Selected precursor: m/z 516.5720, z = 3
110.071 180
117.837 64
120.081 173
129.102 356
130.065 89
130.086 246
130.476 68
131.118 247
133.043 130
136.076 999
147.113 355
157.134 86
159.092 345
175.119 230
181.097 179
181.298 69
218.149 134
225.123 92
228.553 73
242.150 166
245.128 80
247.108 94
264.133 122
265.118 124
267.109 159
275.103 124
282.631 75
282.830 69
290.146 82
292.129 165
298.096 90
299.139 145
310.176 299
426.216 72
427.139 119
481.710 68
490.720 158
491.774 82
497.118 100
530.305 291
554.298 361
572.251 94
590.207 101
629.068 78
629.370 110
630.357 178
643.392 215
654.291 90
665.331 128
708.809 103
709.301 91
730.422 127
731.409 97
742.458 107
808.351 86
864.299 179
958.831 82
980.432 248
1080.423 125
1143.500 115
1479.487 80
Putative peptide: IQYYC(+57.02)HEPFYK (confidence 99%)
Modifications: carbamidomethylation on C5
Precursor error: +1.7 ppm
Explained intensity: 54%
Precursor neutral mass: 1546.694 Da
Ion assignments:
- y1, 147.113
- y2, 310.176
- y4, 554.298
- y7, 980.432
- y7^2, 490.720
- y8, 1143.500
- y8^2, 572.251
- b2, 242.150
- y1-H2O, 129.102
- y1-NH3, 130.086
- y5-H2O, 665.331
- y7-H2O^2, 481.710
- y10-H2O^2, 708.809
- y10-NH3^2, 709.301
- b2-NH3, 225.123
- internal PF, 245.128
- internal QY-CO, 264.133
- internal HE, 267.109
- internal QY, 292.129
- internal C(+57.02)H, 298.096
- internal C(+57.02)HE, 427.139
- internal YC(+57.02)HE, 590.207
- imm. H, 110.071
- imm. F, 120.081
- imm. C(cam), 133.043
- imm. Y, 136.076

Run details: Digestion: trypsin. Tandem mass spectra were obtained on Q Exactive.